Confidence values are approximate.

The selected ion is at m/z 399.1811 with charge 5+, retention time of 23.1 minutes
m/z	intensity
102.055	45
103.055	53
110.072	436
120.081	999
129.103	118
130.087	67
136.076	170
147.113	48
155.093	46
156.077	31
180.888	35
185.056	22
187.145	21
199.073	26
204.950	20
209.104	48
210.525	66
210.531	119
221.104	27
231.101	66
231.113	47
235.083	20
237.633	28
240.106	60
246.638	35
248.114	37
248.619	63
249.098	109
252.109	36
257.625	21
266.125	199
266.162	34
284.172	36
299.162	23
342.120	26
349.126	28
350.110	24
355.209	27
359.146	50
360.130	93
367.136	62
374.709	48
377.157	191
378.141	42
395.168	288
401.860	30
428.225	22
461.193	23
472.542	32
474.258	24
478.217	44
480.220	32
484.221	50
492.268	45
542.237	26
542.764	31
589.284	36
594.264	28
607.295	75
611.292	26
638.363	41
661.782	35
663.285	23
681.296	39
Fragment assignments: 102.055 [imm. E], 110.072 [imm. H], 120.081 [imm. F], 129.103 [y(1)-H2O], 130.087 [y(1)-NH3], 136.076 [imm. Y], 147.113 [y(1)], 209.104 [internal HA], 246.638 [y(4)++], 248.114 [b(2)-H2O], 249.098 [b(2)-NH3], 252.109 [internal NH], 266.125 [b(2)], 266.162 [y(2)-H2O], 284.172 [y(2)], 355.209 [y(3)], 367.136 [internal DNH], 377.157 [b(3)-H2O], 378.141 [b(3)-NH3], 395.168 [b(3)], 461.193 [internal DHAH], 474.258 [y(4)-H2O], 480.220 [internal DNHI], 484.221 [y(12)+++], 492.268 [y(4)], 542.237 [b(4)], 542.764 [y(9)++], 589.284 [y(5)-H2O], 607.295 [y(5)], 611.292 [y(10)++]
Suggested sequence: HQEFDNHINSYDHAHK - 0.99
Molecular formula: C86H118N28O28
Calculated monoisotopic mass: 1990.8670 Da
Mass error: +1.0 ppm
Share of listed intensity explained: 71%
Precursor neutral mass: 1990.869 Da

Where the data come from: Sample origin: Homo sapiens. Sample details: strain: U2OS; material: cells; extract: SUMO-modified peptides enriched; method: Q Exactive HF, fractionated; fraction: fraction 1. The sample was digested using trypsin. Peptides were fragmented with HCD.